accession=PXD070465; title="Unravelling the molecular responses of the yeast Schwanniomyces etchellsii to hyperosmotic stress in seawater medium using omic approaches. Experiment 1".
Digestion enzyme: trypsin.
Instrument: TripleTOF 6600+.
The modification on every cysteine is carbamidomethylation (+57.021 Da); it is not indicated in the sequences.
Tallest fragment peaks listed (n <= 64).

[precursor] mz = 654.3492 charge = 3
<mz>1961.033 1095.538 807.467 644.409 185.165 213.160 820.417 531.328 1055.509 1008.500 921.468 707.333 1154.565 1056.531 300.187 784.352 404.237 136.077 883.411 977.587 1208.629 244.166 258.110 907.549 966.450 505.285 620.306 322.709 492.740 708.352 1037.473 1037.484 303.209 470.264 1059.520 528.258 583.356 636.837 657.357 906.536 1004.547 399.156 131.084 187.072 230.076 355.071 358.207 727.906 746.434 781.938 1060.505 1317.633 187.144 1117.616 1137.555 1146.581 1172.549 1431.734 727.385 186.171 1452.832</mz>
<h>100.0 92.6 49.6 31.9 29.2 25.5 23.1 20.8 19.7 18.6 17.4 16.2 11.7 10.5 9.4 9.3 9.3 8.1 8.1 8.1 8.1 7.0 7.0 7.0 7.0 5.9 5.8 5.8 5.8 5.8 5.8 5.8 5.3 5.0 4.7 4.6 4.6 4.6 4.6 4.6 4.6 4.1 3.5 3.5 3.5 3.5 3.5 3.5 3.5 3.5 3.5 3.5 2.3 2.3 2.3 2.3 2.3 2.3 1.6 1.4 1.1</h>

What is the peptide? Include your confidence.
1) [-17.0265]-QTGEAGKEVTAVYIVERK - secure

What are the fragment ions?
136.077 -> Y immonium | 258.110 -> internal-GEA | 303.209 -> y2 | 322.709 -> y5(2+) | 399.156 -> b4 | 404.237 -> y6(2+) | 492.740 -> b10(2+) | 528.258 -> b11(2+) | 531.328 -> y4 | 644.409 -> y5 | 746.434 -> y13(2+) | 781.938 -> y14(2+) | 784.352 -> b8 | 807.467 -> y6 | 883.411 -> b9 | 906.536 -> y7 | 966.450 -> b10-18 | 977.587 -> y8 | 1037.484 -> b11-18 | 1055.509 -> b11 | 1137.555 -> b12-17 | 1154.565 -> b12 | 1317.633 -> b13 | 1961.033 -> p

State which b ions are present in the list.
b4, b8, b9, b10, b11, b12 and b13.